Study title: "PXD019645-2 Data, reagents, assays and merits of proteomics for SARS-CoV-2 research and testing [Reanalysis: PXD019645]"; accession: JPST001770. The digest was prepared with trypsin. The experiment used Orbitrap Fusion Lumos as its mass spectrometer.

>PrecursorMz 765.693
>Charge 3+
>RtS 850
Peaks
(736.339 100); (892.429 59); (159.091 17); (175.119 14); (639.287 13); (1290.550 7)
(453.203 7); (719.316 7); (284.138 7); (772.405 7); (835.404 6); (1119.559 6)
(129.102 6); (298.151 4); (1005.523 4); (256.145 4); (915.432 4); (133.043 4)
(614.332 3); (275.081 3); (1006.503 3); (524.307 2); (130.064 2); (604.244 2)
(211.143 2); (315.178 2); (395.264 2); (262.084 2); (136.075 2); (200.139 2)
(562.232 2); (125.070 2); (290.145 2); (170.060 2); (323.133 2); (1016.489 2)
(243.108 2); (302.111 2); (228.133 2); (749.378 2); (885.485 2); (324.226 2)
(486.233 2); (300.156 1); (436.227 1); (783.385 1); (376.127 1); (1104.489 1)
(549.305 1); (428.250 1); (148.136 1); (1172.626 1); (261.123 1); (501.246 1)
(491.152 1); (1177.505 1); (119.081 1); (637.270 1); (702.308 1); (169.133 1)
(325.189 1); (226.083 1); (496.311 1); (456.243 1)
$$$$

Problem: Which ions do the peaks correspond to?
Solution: 175.12 -> y1 +R | 290.15 -> y2 +D | 453.20 -> y3 +Y | 639.29 -> y4 +W | 736.34 -> y5 +P | 835.40 -> y6 +V | 892.43 -> y7 +G | 1005.52 -> y8 +I | 1119.56 -> y9 +N | 315.18 -> b2 +WK | 501.25 -> b4 +GE | 614.33 -> b5 +L | 915.43 -> b7 +WD | 1016.49 -> b8 +T | 1290.55 -> b10 +C(cam)N | 719.32 -> y5-NH3 | 298.15 -> b2-NH3 | 783.39 -> b6-NH3 | 637.27 -> b10-NH3^2 | 200.14 -> int(NI-CO) | 228.13 -> int(NI) | 256.15 -> int(PW-CO) | 262.08 -> int(TC(cam)) | 275.08 -> int(C(cam)N) | 284.14 -> int(PW) | 300.16 -> int(GEL) | 302.11 -> int(WD) | 376.13 -> int(TC(cam)N) | 428.25 -> int(KGEL) | 486.23 -> int(GELW) | 491.15 -> int(DTC(cam)N) | 562.23 -> int(PWYD) | 133.04 -> immonium C(cam) | 136.08 -> immonium Y | 159.09 -> immonium W

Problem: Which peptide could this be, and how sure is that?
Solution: WKGELWDTC(cam)NIGVPWYDR, 99%

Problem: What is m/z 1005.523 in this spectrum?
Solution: It is y8 at m/z 1005.523: the last 8 residues (IGVPWYDR), charge 1+.

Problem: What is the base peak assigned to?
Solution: At m/z 736.339 the ion is y5, which denotes the last 5 residues (PWYDR), charge 1+.